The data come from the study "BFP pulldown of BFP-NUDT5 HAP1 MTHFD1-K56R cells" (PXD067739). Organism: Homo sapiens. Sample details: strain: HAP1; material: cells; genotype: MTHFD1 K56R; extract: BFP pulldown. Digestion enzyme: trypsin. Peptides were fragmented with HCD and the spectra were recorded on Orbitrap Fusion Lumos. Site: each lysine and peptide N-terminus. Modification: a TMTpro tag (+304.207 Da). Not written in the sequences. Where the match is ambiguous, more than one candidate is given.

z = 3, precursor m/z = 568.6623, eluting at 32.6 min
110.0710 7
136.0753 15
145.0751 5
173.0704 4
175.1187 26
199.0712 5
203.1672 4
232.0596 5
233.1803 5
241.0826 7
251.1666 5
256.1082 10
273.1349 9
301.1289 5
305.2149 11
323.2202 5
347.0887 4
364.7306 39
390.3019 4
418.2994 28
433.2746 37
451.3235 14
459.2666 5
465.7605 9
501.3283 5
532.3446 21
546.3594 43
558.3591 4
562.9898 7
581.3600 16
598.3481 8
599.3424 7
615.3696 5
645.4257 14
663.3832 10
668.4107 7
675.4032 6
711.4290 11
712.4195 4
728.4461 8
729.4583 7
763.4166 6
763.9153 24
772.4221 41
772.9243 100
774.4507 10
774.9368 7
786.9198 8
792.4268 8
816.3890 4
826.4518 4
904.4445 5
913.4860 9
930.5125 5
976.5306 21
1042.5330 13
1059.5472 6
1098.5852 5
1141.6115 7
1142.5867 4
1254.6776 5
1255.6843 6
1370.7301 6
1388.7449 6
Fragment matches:
- y1 +R, 175.1187
- y4 +GLR, 501.3283
- y4²⁺, 251.1666
- y5 +N, 615.3696
- y6 +I, 728.4461
- y6²⁺, 364.7306
- y8 +SD, 930.5125
- y8²⁺, 465.7605
- y9 +E, 1059.5472
- b1 +Q, 433.2746
- b2 +L, 546.3594
- b3 +V, 645.4257
- b6 +ESD, 976.5306
- y5-NH3, 598.3481
- y6-NH3, 711.4290
- y7-NH3, 826.4518
- y8-NH3, 913.4860
- y9-NH3, 1042.5330
- y10-NH3, 1141.6115
- y11-NH3, 1254.6776
- precursor-NH3³⁺, 562.9898
- tag ion, 305.2149
- y11-NH3 13C, 1255.6843
Shortlist:
1. QLVESDINGLRR (firm)
Mods: only the fixed ones
Share of listed intensity explained: 40%
Backbone bonds with an ion: 8 of 11
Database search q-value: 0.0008